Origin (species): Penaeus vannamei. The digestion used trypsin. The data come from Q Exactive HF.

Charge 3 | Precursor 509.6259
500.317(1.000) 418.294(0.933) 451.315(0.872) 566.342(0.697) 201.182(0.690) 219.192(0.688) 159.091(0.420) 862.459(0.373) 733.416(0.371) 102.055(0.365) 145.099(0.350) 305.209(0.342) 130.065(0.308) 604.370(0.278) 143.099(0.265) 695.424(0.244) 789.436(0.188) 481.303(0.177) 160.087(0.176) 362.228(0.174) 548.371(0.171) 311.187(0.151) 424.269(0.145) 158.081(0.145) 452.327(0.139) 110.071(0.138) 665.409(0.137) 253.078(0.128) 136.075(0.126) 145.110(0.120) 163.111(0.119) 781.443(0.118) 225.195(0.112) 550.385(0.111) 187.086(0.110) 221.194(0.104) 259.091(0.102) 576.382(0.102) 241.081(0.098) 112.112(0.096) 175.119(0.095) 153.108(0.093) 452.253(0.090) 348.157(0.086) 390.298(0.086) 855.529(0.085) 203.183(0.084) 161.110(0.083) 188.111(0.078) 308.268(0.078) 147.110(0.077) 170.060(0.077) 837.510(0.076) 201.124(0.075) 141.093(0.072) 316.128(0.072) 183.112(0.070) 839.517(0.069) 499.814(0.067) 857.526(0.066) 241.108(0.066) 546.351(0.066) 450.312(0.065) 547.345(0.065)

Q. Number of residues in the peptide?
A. 7 residues long.

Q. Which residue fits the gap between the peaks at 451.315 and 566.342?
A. The match is aspartate (D): gap 115.027, residue mass 115.027.

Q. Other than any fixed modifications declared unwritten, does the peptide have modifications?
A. Yes: an iTRAQ 8-plex tag on the N-terminus and an iTRAQ 8-plex tag on K7.

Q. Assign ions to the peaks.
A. 451.315 -> y1; 566.342 -> y2; 665.409 -> y3; 418.294 -> b1; 604.370 -> b2; 733.416 -> b3; 862.459 -> b4; 390.298 -> a1; 576.382 -> a2; 102.055 -> imm(E); 159.091 -> imm(W); 305.209 -> whole tag

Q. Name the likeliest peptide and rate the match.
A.
- [iTRAQ8plex]-LWEEVDK[iTRAQ8plex]	confident, 98%